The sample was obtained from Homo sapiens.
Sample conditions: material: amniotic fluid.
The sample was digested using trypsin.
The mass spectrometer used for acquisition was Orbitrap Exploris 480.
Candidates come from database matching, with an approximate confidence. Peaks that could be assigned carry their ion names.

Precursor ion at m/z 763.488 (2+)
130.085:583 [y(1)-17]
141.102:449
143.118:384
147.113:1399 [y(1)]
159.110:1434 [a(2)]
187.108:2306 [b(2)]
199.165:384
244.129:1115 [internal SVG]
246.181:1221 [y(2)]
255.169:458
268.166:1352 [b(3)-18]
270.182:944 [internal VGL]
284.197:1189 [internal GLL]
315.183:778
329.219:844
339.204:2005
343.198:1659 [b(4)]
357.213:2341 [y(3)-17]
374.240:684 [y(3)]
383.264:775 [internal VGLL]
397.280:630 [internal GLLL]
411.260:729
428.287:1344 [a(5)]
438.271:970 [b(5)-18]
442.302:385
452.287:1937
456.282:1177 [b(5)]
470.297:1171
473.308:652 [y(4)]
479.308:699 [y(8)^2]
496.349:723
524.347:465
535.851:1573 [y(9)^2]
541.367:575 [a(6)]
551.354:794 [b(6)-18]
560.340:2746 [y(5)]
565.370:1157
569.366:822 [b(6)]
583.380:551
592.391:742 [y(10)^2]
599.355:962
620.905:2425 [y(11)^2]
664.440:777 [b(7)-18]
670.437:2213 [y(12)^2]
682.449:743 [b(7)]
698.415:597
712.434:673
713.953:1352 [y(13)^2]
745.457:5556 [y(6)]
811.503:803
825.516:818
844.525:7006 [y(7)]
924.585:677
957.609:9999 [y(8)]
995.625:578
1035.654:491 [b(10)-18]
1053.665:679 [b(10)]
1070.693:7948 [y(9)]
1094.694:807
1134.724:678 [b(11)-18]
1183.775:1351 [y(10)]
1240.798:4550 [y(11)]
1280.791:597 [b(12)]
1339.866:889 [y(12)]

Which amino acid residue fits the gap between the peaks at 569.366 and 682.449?
gap=113.083; residue=leucine or isoleucine (L/I); residue mass=113.084

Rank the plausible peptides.
1. VSVGLLLVK(+57.02)SVQVK, highly likely, 90%

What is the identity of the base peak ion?
m/z 957.609 = y(8); the last 8 residues (LVKSVQVK), charge 1+.